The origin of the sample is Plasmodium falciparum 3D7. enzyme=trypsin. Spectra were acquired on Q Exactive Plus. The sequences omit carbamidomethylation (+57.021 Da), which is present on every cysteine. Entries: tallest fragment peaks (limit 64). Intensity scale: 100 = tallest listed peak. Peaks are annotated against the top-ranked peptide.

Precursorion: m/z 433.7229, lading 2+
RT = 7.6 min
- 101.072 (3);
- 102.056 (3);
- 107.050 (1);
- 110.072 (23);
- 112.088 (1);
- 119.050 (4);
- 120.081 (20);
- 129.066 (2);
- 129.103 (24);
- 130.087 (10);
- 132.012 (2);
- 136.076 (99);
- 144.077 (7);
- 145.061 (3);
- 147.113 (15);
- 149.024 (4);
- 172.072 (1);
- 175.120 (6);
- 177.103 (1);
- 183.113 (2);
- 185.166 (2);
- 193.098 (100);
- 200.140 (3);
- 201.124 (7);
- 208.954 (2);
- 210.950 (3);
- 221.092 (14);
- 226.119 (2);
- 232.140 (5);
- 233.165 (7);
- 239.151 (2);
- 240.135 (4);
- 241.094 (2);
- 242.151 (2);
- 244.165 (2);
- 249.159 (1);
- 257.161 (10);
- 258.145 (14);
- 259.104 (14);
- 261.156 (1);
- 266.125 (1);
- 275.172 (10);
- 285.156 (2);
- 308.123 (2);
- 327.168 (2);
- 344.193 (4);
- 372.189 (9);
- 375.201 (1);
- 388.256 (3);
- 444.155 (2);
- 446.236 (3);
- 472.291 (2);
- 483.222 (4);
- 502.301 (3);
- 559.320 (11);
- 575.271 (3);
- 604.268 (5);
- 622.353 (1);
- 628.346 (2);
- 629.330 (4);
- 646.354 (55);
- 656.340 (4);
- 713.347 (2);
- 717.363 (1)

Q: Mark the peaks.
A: 101.072 is Imm-Q; 129.103 is y1-H2O; 130.087 is y1-NH3; 136.076 is Imm-Y; 144.077 is int GN-CO; 145.061 is int SG; 147.113 is y1; 172.072 is int GN; 193.098 is a2; 221.092 is b2; 241.094 is int SGN-H2O; 242.151 is int IQ; 257.161 is y2-H2O; 258.145 is y2-NH3; 259.104 is int SGN; 275.172 is y2; 285.156 is int GNI; 308.123 is b3; 372.189 is int SGNI; 388.256 is y3; 502.301 is y4; 559.320 is y5; 628.346 is y6-H2O; 629.330 is y6-NH3; 646.354 is y6

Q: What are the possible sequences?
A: GYSGNIQK - 99%

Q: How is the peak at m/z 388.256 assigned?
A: Assignment for m/z 388.256: y3, i.e. the last 3 residues (IQK), charge 1+.

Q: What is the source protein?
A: Vacuolar protein sorting-associated protein 26 (VPS26, Q8I4T1), residues 135 to 142.

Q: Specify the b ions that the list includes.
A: b2 and b3.

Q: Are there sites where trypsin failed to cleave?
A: Missed sites: 0.